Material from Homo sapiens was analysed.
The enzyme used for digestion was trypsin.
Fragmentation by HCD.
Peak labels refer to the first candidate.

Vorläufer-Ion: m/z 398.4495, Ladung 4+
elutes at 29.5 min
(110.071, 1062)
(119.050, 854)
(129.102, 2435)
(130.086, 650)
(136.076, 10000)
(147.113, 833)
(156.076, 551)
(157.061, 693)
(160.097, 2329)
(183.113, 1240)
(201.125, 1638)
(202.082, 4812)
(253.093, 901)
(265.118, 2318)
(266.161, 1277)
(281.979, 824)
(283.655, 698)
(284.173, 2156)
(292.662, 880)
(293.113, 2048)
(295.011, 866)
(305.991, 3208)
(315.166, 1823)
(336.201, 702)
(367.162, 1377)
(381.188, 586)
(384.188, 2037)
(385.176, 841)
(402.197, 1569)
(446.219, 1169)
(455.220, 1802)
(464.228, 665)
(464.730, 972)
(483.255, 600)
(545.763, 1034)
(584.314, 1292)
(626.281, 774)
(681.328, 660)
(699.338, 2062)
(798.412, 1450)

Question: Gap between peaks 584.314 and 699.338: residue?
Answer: gap=115.024; residue=aspartate (D); residue mass=115.027

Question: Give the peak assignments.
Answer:
mz,ion
147.11,y1+ +K
284.17,y2+ +H
584.31,y5+ +GKD
292.66,y5++
699.34,y6+ +D
798.41,y7+ +V
464.23,y8++ +E
545.76,y9++ +Y
202.08,b2+ +SN
315.17,b3+ +I
402.20,b4+ +S
129.10,y1-H2O+
130.09,y1-NH3+
266.16,y2-H2O+
381.19,y3-H2O+
283.66,y5-H2O++
681.33,y6-H2O+
455.22,y8-H2O++
384.19,b4-H2O+
385.18,b4-NH3+
483.26,b5-H2O+
183.11,internal IS-H2O
201.13,internal IS
253.09,internal DH
265.12,internal YE-CO
293.11,internal YE
110.07,H immonium
136.08,Y immonium

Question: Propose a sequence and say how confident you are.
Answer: SNISVYEVDGKDHK
Est. probability: 99%
Next best: none

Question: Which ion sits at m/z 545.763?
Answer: Peak m/z 545.763 -> y9++: the last 9 residues (YEVDGKDHK), charge 2+.

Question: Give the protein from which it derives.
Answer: Histone acetyltransferase KAT8 (KAT8, Q9H7Z6), residues 244 to 257.

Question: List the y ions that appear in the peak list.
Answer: y1, y2, y5, y6, y7, y8 and y9.